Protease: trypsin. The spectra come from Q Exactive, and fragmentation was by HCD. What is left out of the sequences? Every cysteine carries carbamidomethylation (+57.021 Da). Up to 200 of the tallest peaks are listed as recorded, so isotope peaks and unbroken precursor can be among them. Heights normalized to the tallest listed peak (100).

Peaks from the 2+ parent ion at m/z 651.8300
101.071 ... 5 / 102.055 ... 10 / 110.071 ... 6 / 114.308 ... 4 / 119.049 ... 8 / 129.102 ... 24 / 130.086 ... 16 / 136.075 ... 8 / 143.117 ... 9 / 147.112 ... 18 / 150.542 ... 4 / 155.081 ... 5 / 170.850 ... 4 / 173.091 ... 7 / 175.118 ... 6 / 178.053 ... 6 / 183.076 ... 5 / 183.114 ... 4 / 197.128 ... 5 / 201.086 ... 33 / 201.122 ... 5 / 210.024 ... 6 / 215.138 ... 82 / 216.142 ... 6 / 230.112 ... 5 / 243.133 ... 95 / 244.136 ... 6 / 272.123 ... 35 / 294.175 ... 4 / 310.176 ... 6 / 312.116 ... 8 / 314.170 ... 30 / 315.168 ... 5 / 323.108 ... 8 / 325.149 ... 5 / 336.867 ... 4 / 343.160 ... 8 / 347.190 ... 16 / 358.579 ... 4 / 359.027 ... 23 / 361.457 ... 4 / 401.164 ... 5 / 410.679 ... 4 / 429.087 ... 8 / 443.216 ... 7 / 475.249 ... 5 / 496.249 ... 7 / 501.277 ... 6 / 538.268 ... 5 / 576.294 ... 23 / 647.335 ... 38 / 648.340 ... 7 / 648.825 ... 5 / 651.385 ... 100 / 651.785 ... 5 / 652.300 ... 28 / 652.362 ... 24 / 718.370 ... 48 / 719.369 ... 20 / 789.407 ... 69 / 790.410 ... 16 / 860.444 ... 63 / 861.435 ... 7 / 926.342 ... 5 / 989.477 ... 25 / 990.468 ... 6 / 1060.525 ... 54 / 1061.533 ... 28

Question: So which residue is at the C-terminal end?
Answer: Lysine [K].

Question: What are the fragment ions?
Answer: 147.112 y1 | 347.190 y3 | 475.249 y4 | 576.294 y5 | 647.335 y6 | 718.370 y7 | 789.407 y8 | 860.444 y9 | 989.477 y10 | 1060.525 y11 | 243.133 b2 | 314.170 b3 | 443.216 b4 | 129.102 y1-H2O | 130.086 y1-NH3 | 315.168 y6-H2O++ | 215.138 a2 | 155.081 int AT-H2O | 173.091 int AT | 183.076 int EA-H2O | 201.086 int EA | 230.112 int TQ | 272.123 int AEA | 343.160 int AEAA | 401.164 int EAEA | 101.071 imm Q | 102.055 imm E | 216.142 a2 isotope | 244.136 b2 isotope | 648.340 y6 isotope | 719.369 y7 isotope | 790.410 y8 isotope | 1061.533 y11 isotope

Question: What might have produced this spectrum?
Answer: LEAEAAAATQAEK
P(correct): 99%

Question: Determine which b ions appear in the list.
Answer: b2, b3 and b4.

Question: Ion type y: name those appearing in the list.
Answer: y1, y3, y4, y5, y6, y7, y8, y9, y10 and y11.

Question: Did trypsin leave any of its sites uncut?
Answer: The peptide contains none.